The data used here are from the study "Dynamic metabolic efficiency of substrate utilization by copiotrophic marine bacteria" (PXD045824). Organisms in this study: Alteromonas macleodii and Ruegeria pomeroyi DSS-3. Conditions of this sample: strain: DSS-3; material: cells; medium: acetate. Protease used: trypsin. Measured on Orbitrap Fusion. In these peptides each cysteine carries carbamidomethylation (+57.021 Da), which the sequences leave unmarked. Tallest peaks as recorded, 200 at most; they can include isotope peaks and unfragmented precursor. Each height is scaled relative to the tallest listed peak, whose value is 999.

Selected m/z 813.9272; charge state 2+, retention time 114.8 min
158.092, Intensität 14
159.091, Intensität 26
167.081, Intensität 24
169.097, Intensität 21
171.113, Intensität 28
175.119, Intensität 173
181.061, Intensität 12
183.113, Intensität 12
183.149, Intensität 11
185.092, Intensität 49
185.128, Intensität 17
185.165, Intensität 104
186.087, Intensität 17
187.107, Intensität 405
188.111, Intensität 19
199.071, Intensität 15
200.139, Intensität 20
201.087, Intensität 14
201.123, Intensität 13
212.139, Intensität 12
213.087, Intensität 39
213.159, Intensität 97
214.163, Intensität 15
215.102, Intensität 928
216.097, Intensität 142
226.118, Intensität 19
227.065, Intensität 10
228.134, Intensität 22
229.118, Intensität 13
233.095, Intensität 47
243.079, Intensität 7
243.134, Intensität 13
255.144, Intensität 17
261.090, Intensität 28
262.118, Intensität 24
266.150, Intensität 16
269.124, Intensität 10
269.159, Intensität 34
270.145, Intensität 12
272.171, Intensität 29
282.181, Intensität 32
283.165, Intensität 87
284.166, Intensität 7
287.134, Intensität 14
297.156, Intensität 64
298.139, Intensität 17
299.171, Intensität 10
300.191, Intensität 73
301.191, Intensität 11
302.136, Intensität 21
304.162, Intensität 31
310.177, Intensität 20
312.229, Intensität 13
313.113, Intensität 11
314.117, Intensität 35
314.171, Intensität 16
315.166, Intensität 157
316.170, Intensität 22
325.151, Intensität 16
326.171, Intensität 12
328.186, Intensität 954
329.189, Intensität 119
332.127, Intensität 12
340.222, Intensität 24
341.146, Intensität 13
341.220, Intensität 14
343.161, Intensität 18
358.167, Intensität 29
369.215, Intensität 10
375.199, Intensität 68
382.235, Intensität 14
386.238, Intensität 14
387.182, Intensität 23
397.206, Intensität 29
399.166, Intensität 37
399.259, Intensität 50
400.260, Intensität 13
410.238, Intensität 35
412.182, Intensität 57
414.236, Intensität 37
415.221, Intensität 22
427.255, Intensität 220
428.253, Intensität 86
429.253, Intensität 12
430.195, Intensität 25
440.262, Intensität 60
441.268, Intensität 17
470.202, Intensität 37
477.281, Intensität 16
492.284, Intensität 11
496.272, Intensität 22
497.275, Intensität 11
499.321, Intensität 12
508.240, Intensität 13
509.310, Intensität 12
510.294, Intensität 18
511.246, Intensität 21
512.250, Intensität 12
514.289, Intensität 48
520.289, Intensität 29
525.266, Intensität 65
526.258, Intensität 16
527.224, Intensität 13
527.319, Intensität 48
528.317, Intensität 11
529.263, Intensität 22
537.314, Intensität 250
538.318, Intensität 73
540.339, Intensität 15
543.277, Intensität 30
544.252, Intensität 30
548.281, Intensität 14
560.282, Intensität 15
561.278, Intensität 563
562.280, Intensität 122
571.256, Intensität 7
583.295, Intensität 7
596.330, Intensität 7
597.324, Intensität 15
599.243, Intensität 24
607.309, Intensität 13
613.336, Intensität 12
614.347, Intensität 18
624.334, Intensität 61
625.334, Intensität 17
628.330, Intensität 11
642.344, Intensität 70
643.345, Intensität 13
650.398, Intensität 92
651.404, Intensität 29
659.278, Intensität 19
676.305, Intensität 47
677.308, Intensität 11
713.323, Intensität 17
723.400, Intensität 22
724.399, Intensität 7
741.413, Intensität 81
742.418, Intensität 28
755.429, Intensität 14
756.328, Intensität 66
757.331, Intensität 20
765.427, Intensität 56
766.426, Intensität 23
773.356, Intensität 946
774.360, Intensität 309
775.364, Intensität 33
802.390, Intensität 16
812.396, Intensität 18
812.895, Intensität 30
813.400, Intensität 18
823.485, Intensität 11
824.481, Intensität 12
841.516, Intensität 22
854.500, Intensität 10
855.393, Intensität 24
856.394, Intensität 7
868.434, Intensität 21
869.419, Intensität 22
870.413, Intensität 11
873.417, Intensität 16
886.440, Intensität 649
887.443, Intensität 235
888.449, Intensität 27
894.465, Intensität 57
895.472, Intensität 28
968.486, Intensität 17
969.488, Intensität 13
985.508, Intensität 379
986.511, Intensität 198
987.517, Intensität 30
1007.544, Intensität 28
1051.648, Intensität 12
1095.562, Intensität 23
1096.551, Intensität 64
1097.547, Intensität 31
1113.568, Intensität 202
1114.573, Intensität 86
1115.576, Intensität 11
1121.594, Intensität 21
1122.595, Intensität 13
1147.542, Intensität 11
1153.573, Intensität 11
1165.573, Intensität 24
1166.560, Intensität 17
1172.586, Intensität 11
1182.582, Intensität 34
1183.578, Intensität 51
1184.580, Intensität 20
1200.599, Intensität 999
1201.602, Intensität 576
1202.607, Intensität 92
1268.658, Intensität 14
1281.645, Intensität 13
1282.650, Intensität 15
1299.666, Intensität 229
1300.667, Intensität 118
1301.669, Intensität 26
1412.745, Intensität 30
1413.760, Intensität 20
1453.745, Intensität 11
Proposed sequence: DVLVSQVLPDWAER
Certainty: 99%
PTMs: none
Chemical formula: C73H115N19O23
Calculated monoisotopic mass: 1625.8413 Da
Error: -0.9 ppm
Matched intensity: 81%
Bonds covered: 12 of 13
Source protein: TRAP transporter, periplasmic protein (SPO1112, Q5LUE2)
Taxon: Ruegeria pomeroyi
Precursor neutral mass: 1625.840 Da
Order not shown by the fragments: D1-V2
Labelled peaks: 158.09: y1-NH3; 159.09: Imm-W; 175.12: y1; 185.09: internal PD-CO; 185.17: internal VL-CO; 187.11: a2; 188.11: a2 isotope; 200.14: internal QV-CO; 201.09: internal AE; 213.09: internal PD; 213.16: internal VL; 214.16: internal VL isotope; 215.10: b2; 216.10: internal SQ; 228.13: internal QV; 287.13: y2-NH3; 297.16: internal VSQ-H2O; 300.19: a3; 304.16: y2; 310.18: b3-H2O; 312.23: internal VLV; 315.17: internal VSQ; 316.17: internal VSQ isotope; 326.17: internal LPD; 328.19: b3; 329.19: b3 isotope; 341.22: internal QVL; 375.20: y3; 399.17: internal PDW; 399.26: a4; 400.26: a4 isotope; 414.24: internal VSQV; 427.26: b4; 428.25: internal LVSQ; 429.25: internal LVSQ isotope; 470.20: internal PDWA; 496.27: b5-H2O; 497.28: b5-H2O isotope; 512.25: internal LPDW; 514.29: b5; 544.25: y4-NH3; 548.28: y9-H2O^2+; 561.28: y4; 562.28: y4 isotope; 599.24: internal PDWAE; 614.35: a6; 624.33: b6-H2O; 625.33: b6-H2O isotope; 642.34: b6; 643.35: b6 isotope; 659.28: y5-NH3; 676.31: y5; 677.31: y5 isotope; 723.40: b7-H2O; 724.40: b7-H2O isotope; 741.41: b7; 742.42: b7 isotope; 756.33: y6-NH3; 757.33: y6-NH3 isotope; 773.36: y6; 774.36: y6 isotope; 775.36: y6 2nd isotope; 854.50: b8; 868.43: y7-H2O; 869.42: y7-NH3; 886.44: y7; 887.44: y7 isotope; 888.45: y7 2nd isotope; 968.49: y8-NH3; 969.49: y8-NH3 isotope; 985.51: y8; 986.51: y8 isotope; 987.52: y8 2nd isotope; 1095.56: y9-H2O; 1096.55: y9-NH3; 1097.55: y9-NH3 isotope; 1113.57: y9; 1114.57: y9 isotope; 1115.58: y9 2nd isotope; 1182.58: y10-H2O; 1183.58: y10-NH3; 1184.58: y10-NH3 isotope; 1200.60: y10; 1201.60: y10 isotope; 1202.61: y10 2nd isotope; 1282.65: y11-NH3; 1299.67: y11; 1300.67: y11 isotope; 1301.67: y11 2nd isotope; 1412.75: y12; 1413.76: y12 isotope
Probable second peptide in the scan: EMAADNKILGQFNLEDIPPAPR [z=3] - 261.09: b2; 272.17: y2; 332.13: b3; 440.26: y4; 537.31: y5; 650.40: y6; 765.43: y7; 873.42: b8; 894.47: y8; 1121.59: y10; 1268.66: y11; 1453.75: y13